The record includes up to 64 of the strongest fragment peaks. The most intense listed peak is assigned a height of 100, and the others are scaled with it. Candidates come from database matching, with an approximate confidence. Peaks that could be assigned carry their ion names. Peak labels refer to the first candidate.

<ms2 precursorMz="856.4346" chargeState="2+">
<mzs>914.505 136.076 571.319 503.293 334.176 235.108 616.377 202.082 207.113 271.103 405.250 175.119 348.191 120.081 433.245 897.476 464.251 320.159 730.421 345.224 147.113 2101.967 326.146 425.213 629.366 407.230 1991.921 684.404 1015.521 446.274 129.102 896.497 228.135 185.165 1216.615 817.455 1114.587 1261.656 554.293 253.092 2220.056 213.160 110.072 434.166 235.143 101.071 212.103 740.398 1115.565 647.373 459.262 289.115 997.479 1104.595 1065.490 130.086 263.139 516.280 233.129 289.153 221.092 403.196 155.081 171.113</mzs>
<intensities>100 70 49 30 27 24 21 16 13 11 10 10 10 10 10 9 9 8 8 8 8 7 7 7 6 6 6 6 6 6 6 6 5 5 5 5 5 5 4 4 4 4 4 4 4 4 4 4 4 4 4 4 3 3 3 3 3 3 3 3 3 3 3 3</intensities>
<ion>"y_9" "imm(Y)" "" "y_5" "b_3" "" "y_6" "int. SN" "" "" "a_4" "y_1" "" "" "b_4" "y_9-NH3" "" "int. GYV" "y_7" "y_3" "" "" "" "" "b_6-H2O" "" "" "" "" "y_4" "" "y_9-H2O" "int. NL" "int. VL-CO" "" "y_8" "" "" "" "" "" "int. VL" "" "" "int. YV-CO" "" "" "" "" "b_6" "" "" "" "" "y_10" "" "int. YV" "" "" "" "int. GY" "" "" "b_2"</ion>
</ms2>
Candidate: LGYVLTC[Trioxidation]PSNLGTGLR
Chance of being right: 90%
Mods: trioxidation on C7; Elemental formula: C73H122N20O25S; Calculated mass: 1710.8611 Da; Precursor error: -3.8 ppm; Backbone bonds with an ion: 12 of 15; Measured neutral mass: 1710.855 Da

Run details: Taxon: Danio rerio. Sample details: material: larval heads. The protease used was trypsin. Tandem mass spectra were obtained on Q Exactive. These are deconvoluted peaks, so an ion of higher charge, the precursor included, can appear at its 1+ m/z.